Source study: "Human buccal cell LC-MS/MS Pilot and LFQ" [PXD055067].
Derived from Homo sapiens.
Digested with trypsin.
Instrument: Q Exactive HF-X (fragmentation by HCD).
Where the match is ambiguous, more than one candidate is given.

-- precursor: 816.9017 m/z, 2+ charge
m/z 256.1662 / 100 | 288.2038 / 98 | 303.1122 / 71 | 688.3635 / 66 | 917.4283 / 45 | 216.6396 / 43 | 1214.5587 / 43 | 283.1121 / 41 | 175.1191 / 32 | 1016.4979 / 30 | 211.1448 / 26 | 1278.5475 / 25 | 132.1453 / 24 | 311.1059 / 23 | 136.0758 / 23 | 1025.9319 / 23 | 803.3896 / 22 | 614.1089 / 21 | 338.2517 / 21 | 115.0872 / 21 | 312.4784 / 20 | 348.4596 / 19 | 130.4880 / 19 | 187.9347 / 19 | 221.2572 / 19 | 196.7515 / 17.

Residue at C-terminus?
Arginine, written R.

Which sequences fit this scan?
1. AALVDM[Oxidation]VNDGVEDLR (very high, 99%)

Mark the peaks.
- a(2), 115.0872
- y(1), 175.1191
- b(3), 256.1662
- y(2), 288.2038
- y(6), 688.3635
- y(7), 803.3896
- y(8), 917.4283
- y(9), 1016.4979
- y(11)-CH4SO, 1214.5587
- y(11), 1278.5475

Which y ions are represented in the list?
y1, y2, y6, y7, y8, y9 and y11.